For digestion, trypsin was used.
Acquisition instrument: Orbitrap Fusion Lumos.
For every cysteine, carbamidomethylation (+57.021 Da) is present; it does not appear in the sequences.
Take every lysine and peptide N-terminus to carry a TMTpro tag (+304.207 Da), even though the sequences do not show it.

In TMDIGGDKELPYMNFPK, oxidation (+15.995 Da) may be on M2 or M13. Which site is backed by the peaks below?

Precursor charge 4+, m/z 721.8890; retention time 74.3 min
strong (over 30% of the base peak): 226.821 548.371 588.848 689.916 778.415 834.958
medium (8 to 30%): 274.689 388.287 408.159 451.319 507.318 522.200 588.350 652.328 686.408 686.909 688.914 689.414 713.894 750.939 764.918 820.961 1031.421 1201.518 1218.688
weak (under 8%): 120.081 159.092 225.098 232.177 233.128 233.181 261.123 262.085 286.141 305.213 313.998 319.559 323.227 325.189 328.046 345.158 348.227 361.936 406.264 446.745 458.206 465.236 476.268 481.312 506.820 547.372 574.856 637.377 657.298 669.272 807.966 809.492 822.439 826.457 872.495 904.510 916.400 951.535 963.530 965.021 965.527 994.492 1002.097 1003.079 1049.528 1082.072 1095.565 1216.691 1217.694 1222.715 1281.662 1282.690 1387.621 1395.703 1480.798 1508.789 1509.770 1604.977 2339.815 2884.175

The site of modification is M13; the peptide is TMDIGGDKELPYM(+15.99)NFPK. Localization to M13 is in line with b3+ at 652.328, b9++ at 778.415 and b10++ at 834.958; localization to M2 is not.

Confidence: 0.99
Fragment matches:
m/z 120.081: immonium F
m/z 274.689: y2++
m/z 286.141: internal DIG
m/z 305.213: cleaved tag
m/z 348.227: y3++
m/z 406.264: b1+
m/z 408.159: internal PYM(+15.99)
m/z 451.319: y1+
m/z 522.200: internal PYM(+15.99)N
m/z 548.371: y2+
m/z 652.328: b3+
m/z 669.272: internal PYM(+15.99)NF
m/z 713.894: b8++
m/z 778.415: b9++
m/z 809.492: y4+
m/z 822.439: b5+
m/z 826.457: b10-NH3++
m/z 834.958: b10++
m/z 965.021: b12++
m/z 965.527: b12++ isotope
m/z 994.492: b7+
m/z 1095.565: b14++